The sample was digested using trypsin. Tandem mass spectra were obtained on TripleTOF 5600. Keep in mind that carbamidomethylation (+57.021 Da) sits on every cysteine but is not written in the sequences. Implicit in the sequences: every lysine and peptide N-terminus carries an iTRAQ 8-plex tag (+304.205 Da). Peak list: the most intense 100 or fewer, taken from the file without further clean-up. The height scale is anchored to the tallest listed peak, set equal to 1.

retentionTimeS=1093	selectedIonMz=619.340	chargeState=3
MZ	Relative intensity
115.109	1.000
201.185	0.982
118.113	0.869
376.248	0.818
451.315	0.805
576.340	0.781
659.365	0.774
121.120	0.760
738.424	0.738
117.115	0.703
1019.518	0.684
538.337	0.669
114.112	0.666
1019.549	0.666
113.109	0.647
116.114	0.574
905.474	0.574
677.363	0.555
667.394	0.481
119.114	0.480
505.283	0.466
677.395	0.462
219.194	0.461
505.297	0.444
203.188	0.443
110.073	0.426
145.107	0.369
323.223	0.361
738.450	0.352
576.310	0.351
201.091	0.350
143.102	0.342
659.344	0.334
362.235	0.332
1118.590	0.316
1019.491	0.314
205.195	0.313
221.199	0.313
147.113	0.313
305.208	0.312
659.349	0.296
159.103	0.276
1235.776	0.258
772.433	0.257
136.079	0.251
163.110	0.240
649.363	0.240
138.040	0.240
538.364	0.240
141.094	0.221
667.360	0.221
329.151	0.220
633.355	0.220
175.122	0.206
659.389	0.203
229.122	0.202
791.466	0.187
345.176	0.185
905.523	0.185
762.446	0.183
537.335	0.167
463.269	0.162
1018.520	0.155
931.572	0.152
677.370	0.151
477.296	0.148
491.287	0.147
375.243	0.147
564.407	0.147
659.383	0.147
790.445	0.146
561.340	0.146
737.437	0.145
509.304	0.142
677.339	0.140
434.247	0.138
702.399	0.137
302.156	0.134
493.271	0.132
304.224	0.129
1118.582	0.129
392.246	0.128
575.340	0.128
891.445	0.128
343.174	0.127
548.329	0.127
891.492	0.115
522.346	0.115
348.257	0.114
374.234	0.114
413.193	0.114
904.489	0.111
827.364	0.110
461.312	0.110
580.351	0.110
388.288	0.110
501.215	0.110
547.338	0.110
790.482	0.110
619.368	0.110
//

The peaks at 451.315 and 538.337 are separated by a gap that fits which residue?
The separation is 87.022, consistent with serine (S) at residue mass 87.032.

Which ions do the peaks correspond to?
113.109 reporter, 114.112 reporter, 115.109 reporter, 116.114 reporter, 117.115 reporter, 118.113 reporter, 119.114 reporter, 121.120 reporter, 305.208 whole tag, 348.257 a(1), 376.248 b(1), 451.315 y(1), 477.296 a(2), 505.297 b(2), 538.337 y(2), 548.329 a(3), 576.340 b(3), 659.365 b(4)-H2O, 667.360 y(10)-H2O 2+, 667.394 y(3), 677.370 b(4), 738.424 y(4), 772.433 b(5)-H2O, 790.445 b(5), 905.474 b(6), 1019.518 b(7), 1118.590 b(8)

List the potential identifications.
AEATIDNVAESK [99%]

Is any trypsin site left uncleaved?
No site was missed.

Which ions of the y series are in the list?
y1, y2, y3 and y4.

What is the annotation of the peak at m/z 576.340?
The identity of the m/z 576.340 peak is b(3): the first 3 residues (AEA), charge 1+.

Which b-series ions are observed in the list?
b1, b2, b3, b4, b5, b6, b7 and b8.